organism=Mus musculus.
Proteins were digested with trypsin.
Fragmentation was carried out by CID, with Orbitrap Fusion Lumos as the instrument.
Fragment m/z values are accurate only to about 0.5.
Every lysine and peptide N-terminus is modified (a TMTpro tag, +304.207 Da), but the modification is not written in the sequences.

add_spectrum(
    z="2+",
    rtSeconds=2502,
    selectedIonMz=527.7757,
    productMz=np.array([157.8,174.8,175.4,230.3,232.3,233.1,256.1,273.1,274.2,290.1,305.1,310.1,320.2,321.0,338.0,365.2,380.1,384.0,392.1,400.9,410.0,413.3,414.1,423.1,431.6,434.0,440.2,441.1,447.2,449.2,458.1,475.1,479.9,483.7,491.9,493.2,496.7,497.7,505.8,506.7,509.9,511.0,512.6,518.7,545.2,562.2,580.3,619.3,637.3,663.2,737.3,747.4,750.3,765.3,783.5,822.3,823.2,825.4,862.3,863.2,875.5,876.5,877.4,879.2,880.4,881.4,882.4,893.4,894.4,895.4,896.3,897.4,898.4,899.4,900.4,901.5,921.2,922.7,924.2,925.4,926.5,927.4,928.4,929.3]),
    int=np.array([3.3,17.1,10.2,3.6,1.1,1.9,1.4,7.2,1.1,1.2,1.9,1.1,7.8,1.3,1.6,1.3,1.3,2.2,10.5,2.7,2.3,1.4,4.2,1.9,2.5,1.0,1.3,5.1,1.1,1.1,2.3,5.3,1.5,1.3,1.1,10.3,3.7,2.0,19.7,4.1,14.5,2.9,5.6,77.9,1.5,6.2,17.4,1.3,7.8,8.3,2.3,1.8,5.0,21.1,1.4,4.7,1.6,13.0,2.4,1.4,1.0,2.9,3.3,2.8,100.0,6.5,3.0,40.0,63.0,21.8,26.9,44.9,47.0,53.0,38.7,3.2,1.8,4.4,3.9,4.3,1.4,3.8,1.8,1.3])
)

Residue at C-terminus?
Arginine (R).

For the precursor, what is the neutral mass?
Neutral mass: 1053.537 Da; formula: (m/z − 1.00728) × 2.

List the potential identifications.
STSGQDR
Match confidence: 0.99

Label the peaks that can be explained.
mz,ion
273.1,y(2)-NH3
392.1,b(1)
458.1,y(4)-NH3
493.2,b(2)
518.7,prec-H2O++
580.3,b(3)
637.3,b(4)
663.2,y(6)
765.3,b(5)
862.3,b(6)-H2O
863.2,b(6)-H2O 13C
880.4,b(6)
881.4,b(6) 13C

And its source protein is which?
Trinucleotide repeat-containing gene 6B protein (Tnrc6b, Q8BKI2), residues 323 to 329.